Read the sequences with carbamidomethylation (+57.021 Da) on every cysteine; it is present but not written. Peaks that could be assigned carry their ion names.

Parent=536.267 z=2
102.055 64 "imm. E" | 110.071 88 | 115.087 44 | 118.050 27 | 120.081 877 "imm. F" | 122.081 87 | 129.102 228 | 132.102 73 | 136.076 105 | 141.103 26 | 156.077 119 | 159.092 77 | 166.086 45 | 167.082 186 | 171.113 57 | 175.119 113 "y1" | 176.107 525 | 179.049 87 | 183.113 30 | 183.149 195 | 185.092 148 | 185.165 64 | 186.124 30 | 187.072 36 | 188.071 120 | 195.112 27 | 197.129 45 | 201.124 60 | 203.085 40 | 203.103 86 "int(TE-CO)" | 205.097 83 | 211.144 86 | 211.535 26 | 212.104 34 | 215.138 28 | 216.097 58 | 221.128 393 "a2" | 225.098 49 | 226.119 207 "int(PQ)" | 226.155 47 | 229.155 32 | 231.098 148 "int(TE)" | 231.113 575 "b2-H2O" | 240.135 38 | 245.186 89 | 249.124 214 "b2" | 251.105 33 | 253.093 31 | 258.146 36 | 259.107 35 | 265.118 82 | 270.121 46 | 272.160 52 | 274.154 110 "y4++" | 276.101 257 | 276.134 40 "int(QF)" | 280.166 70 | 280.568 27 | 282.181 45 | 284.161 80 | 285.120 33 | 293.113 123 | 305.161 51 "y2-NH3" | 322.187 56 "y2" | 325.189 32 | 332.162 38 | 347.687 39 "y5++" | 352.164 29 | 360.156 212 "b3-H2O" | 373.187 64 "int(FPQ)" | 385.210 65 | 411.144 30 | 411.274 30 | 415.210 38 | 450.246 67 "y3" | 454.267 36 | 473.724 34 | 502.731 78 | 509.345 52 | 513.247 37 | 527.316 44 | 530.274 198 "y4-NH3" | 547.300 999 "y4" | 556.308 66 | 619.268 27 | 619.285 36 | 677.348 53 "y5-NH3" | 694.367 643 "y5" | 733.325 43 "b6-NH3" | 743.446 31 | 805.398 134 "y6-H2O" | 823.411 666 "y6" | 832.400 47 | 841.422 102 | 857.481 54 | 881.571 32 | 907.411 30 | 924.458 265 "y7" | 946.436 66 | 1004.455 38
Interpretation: FTEFPQFR [near certain, 99%]
Chemical formula: C52H70N12O13
Explained intensity: 55%
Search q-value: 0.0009
From protein: Serine carboxypeptidase ctsa-1.1 (ctsa-1.1, P52717)
Location: 145-152
Protein's organism: Caenorhabditis elegans
Residues whose order the peaks leave open: none

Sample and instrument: Taxon: Caenorhabditis elegans. The sample: strain: syp-4::ha(ie29); gfp::cosa-1(meIs8); genotype: HA-tagged SYP-4, GFP-tagged COSA-1; material: meiotic nuclei from germline; time: young adult (48 hours after L1); medium: peptone-enriched nematode growth medium with E. coli OP50; treatment: bait: anti-HA antibody (SYP-4::HA); extract: anti-HA immunoprecipitation, in-gel digestion. The protease here was chymotrypsin.